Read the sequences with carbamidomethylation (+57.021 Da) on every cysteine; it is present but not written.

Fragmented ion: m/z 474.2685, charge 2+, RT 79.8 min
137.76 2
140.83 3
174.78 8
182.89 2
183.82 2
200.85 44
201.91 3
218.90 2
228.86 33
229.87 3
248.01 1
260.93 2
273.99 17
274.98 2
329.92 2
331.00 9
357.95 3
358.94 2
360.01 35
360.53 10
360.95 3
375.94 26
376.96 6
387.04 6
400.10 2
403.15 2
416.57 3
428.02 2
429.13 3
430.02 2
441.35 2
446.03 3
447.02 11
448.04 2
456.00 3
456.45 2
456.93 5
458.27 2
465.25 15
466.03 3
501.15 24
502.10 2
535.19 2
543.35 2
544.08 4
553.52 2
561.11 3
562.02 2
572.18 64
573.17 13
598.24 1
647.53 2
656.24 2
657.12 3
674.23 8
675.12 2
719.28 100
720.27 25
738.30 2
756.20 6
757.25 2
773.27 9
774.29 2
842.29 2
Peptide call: DLFANLVR
Confidence: 99%
Modified residues: none; Chemical formula: C43H70N12O12; Error: -1.2 ppm; Intensity explained: 83%; Backbone bonds with an ion: 7 of 7; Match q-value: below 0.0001; Order not shown by the fragments: none
Fragment ions: 719.28 -> y6 | 572.18 -> y5 | 200.85 -> a2 | 360.01 -> y6²⁺ | 228.86 -> b2 | 375.94 -> b3 | 720.27 -> y6 13C | 501.15 -> y4 | 273.99 -> y2 | 465.25 -> precursor-H2O²⁺ | 573.17 -> y5 13C | 447.02 -> b4 | 773.27 -> b7 | 674.23 -> b6 | 376.96 -> b3 13C | 387.04 -> y3 | 756.20 -> b7-NH3 | 544.08 -> b5-NH3 | 429.13 -> b4-H2O | 657.12 -> b6-NH3 | 561.11 -> b5 | 357.95 -> b3-H2O | 416.57 -> y7²⁺ | 774.29 -> b7 13C | 675.12 -> b6 13C | 502.10 -> y4 13C | 757.25 -> b7-NH3 13C | 448.04 -> b4 13C

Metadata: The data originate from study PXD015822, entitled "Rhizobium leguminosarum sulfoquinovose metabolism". Material from Rhizobium cf. leguminosarum was analysed. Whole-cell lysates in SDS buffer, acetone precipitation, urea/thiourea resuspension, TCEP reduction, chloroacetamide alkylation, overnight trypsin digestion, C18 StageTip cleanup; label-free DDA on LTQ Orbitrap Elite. Conditions of this sample: material: whole cell lysate; treatment: sulfoquinovose. Proteolysis was carried out with trypsin. The peptide ions were fragmented by CID; the mass spectrometer was LTQ Orbitrap Elite. Fragment tolerance: 0.5 m/z.